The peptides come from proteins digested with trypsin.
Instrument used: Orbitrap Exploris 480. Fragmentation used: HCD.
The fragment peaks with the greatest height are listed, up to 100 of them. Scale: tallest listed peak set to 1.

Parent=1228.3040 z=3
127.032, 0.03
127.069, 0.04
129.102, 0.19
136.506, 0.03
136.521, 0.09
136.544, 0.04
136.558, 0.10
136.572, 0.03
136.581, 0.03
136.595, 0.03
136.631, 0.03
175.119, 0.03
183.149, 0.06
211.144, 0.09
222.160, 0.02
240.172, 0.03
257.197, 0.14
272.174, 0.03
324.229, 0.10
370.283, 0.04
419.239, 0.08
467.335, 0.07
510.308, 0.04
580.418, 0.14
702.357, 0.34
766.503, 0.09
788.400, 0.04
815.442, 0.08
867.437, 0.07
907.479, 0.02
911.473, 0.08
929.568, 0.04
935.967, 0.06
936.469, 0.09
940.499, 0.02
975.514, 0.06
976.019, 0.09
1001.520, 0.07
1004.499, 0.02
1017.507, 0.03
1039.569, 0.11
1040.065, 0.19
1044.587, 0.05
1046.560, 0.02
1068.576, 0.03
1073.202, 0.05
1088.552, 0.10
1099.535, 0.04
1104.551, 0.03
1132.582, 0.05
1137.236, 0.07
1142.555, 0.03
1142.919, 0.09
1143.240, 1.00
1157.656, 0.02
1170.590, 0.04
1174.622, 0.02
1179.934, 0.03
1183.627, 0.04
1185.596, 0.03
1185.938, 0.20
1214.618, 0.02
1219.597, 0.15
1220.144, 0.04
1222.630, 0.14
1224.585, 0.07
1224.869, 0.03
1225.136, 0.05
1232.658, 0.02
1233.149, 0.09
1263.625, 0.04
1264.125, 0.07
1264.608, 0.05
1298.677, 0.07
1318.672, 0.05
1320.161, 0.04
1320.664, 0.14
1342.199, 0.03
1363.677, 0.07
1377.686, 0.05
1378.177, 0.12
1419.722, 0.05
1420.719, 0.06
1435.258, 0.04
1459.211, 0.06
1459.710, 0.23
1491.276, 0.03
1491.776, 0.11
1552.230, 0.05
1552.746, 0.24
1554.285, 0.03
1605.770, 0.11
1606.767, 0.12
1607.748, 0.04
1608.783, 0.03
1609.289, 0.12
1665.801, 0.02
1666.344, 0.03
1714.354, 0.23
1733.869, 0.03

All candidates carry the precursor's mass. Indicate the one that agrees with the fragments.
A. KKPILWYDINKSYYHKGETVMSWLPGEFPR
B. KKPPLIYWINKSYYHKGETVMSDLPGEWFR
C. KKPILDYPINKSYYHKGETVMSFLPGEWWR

KKPILWYDINKSYYHKGETVMSWLPGEFPR, candidate A. Matched b and y ions per candidate: 35 for A, 3 for B and 7 for C.

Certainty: 0.99
Fragment assignments:
b2²⁺: 129.102
y1: 175.119
b2-NH3: 240.172
b2: 257.197
y2: 272.174
int. PIL: 324.229
y3: 419.239
b4: 467.335
int. PILW: 510.308
b5: 580.418
y6: 702.357
b6: 766.503
int. PILWYD: 788.400
y7: 815.442
y15²⁺: 867.437
b7: 929.568
y16²⁺: 935.967
y16²⁺ iso1: 936.469
b15²⁺: 975.514
b15²⁺ iso1: 976.019
y8: 1001.520
y17²⁺: 1017.507
b16²⁺: 1039.569
b16²⁺ iso1: 1040.065
b8: 1044.587
y9: 1088.552
b18²⁺: 1132.582
y19²⁺: 1142.555
b9: 1157.656
b19-NH3²⁺: 1174.622
y29³⁺: 1185.596
y10: 1219.597
precursor-NH3³⁺: 1222.630
b20²⁺: 1232.658
y21²⁺: 1263.625
y21²⁺ iso1: 1264.125
y11: 1318.672
y22²⁺: 1320.161
y23²⁺: 1377.686
y23²⁺ iso1: 1378.177
y12: 1419.722
y12 iso1: 1420.719
y24²⁺: 1459.211
b24²⁺: 1491.276
y25²⁺: 1552.230
y14: 1605.770
y14 iso1: 1606.767
y26²⁺: 1608.783
y26²⁺ iso1: 1609.289
y15: 1733.869